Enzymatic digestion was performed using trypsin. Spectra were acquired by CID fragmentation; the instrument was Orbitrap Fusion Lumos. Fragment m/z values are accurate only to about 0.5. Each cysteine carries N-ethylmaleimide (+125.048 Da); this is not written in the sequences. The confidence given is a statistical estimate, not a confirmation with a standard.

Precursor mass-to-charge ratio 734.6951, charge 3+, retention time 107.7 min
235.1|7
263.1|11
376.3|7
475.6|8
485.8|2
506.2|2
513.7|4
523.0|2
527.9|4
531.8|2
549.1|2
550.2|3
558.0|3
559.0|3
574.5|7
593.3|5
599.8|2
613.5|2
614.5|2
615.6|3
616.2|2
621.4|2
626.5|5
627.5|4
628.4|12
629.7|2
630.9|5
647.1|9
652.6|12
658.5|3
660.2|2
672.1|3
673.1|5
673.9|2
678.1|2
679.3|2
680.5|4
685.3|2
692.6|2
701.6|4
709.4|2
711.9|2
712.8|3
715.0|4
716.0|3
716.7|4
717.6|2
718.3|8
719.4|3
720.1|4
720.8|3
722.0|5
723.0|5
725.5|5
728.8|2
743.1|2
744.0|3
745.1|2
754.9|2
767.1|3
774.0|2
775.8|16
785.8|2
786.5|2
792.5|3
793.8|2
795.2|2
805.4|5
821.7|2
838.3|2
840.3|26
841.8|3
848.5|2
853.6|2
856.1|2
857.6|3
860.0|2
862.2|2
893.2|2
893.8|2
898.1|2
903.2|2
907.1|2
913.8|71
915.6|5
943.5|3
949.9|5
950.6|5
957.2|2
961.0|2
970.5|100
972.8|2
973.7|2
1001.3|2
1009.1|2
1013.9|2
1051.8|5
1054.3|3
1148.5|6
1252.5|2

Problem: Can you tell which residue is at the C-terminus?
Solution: Arginine (R).

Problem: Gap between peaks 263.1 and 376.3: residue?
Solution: Between the peaks lies a gap of 113.2, matching leucine or isoleucine (L/I), for which the residue mass is 113.1.

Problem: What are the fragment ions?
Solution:
593.3  y5
475.6  y8(2+) +PEM
1148.5  y10 +PT
775.8  y13(2+) +DMR
913.8  y15(2+) +FE
970.5  y16(2+) +L
263.1  b2 +VY
376.3  b3 +L
805.4  b13(2+)
235.1  a2
652.6  b5 or y11(2+)

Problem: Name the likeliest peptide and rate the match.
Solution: VYLFEDMRPTPEMSFAIR
How sure: very high, 99%

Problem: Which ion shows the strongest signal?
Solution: m/z 970.5: y16(2+), the last 16 residues (LFEDMRPTPEMSFAIR), charge 2+.